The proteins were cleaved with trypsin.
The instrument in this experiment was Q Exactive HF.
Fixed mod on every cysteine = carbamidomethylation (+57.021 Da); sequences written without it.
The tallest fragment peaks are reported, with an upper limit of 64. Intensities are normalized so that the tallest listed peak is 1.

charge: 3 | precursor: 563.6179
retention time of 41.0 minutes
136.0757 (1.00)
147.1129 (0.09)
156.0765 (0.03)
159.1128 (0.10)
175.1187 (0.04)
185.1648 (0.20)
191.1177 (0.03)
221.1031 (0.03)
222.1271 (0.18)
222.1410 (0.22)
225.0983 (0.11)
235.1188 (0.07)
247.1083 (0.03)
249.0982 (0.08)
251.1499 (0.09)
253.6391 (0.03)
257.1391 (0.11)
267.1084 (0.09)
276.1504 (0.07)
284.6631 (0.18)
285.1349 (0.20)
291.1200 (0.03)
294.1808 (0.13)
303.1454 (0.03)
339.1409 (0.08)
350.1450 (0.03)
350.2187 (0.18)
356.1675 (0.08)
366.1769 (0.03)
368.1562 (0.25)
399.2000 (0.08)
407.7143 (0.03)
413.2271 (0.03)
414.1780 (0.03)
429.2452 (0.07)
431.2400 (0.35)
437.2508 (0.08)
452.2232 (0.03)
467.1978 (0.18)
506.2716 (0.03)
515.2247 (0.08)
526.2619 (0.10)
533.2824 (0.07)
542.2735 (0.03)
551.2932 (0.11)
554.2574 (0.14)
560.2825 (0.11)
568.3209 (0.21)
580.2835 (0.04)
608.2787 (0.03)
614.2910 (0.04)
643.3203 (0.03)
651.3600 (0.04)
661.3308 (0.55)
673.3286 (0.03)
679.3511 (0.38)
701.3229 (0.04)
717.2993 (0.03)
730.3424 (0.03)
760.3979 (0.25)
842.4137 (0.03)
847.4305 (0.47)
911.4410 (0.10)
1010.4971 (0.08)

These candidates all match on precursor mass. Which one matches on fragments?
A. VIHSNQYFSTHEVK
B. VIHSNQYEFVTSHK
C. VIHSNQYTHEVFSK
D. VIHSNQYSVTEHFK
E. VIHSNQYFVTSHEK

Answer D: VIHSNQYSVTEHFK.

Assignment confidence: 99%
Peak assignments: 136.0757 imm Y | 147.1129 y1+ | 185.1648 a2+ | 225.0983 HS internal | 249.0982 EH-H2O internal | 251.1499 IH internal | 257.1391 HF-CO internal | 267.1084 EH internal | 276.1504 b5++ | 285.1349 HF internal | 294.1808 y2+ | 339.1409 HSN internal | 350.1450 TEH-H2O internal | 350.2187 b3+ | 368.1562 TEH internal | 413.2271 y3-H2O+ | 414.1780 EHF internal | 431.2400 y3+ | 437.2508 b4+ | 452.2232 IHSN internal | 467.1978 HSNQ internal | 515.2247 TEHF internal | 533.2824 b5-H2O+ | 542.2735 y4-H2O+ | 551.2932 b5+ | 560.2825 y4+ | 643.3203 y5-H2O+ | 651.3600 a6+ | 661.3308 y5+ | 679.3511 b6+ | 760.3979 y6+ | 842.4137 b7+ | 847.4305 y7+ | 911.4410 b8-H2O+ | 1010.4971 y8+